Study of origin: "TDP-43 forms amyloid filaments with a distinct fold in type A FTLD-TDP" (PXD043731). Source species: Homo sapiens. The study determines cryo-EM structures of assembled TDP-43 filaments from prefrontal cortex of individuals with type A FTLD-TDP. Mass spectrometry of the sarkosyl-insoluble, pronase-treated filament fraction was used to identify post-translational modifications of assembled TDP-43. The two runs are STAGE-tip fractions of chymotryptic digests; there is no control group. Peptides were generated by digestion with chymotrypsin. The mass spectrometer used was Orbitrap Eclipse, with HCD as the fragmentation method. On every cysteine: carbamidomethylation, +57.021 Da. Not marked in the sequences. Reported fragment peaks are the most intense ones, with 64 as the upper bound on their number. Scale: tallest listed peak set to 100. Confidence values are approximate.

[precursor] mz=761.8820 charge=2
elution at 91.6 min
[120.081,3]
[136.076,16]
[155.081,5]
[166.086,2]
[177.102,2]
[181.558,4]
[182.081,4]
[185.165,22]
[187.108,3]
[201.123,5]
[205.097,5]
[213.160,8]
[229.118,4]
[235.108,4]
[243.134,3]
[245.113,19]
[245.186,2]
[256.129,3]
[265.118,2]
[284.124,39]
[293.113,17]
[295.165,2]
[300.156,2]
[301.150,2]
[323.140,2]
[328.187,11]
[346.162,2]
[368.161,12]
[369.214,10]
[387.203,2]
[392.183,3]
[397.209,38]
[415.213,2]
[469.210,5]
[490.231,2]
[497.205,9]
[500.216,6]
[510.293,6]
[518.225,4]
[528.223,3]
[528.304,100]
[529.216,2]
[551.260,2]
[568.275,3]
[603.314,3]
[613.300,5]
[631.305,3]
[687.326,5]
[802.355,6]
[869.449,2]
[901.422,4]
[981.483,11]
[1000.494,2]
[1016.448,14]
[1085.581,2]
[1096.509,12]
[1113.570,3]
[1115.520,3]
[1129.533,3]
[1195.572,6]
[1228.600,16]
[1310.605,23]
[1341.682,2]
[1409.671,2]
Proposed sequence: LVDVDGNRMLDLY
Match probability: 99%
Modified residues: none | Formula: C66H107N17O22S | Calculated monoisotopic mass: 1521.7497 Da | Precursor mass error: -0.2 ppm | Protein: 4-aminobutyrate aminotransferase, mitochondrial (ABAT, P80404) | Protein positions: 85-97 | Organism: Homo sapiens | Order not shown by the fragments: G6-R8
Explained peaks:
136.076: Imm-Y
182.081: y1
185.165: a2
213.160: b2
295.165: y2
328.187: b3
392.183: y3-H2O
869.449: b8
981.483: y8
1000.494: b9
1085.581: a10
1096.509: y9
1113.570: b10
1195.572: y10
1228.600: b11
1310.605: y11
1341.682: b12
1409.671: y12